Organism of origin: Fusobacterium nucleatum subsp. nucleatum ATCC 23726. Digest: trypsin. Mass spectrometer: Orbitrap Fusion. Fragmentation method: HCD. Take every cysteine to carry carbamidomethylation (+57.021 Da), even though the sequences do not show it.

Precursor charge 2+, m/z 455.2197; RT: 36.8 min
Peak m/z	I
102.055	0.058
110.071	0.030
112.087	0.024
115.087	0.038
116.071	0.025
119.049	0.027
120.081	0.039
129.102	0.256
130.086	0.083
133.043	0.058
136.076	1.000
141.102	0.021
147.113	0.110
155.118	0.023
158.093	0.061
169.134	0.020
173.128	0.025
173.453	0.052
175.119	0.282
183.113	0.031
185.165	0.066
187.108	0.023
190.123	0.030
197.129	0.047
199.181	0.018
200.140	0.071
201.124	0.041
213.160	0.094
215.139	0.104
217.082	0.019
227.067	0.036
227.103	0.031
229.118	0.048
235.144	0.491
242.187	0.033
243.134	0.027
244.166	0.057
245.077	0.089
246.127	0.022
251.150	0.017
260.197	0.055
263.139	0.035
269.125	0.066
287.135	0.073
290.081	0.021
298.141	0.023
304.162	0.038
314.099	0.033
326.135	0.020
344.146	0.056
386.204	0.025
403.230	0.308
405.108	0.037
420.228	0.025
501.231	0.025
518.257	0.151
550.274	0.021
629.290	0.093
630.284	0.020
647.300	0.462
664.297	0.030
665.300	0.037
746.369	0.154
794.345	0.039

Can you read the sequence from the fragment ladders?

For the precursor at m/z 455.2197 in charge state 2+, the neutral mass is 908.425 Da.

From a start of water plus a proton (19.018), the y ions read from the C-terminal end:
y1 175.119: +156.101 = R
y2 304.162: +129.043 = E
y3 403.230: +99.068 = V
y4 518.257: +115.027 = D
y5 647.300: +129.043 = E
y6 746.369: +99.069 = V
MH+ minus the last y ion: 163.06 = Y

The sequence assigned to this spectrum is YVEDVER, and its computed mass is 908.424 Da.

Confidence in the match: 99%
Fragment annotation:
m/z 102.055: immonium E
m/z 112.087: immonium R-NH3
m/z 136.076: immonium Y
m/z 158.093: y1-NH3
m/z 175.119: y1
m/z 201.124: VE-CO internal
m/z 217.082: ED-CO internal
m/z 227.067: ED-H2O internal
m/z 229.118: VE internal
m/z 235.144: a2
m/z 245.077: ED internal
m/z 263.139: b2
m/z 287.135: y2-NH3
m/z 304.162: y2
m/z 326.135: VED-H2O internal
m/z 344.146: VED internal
m/z 386.204: y3-NH3
m/z 403.230: y3
m/z 501.231: y4-NH3
m/z 518.257: y4
m/z 629.290: y5-H2O
m/z 647.300: y5
m/z 746.369: y6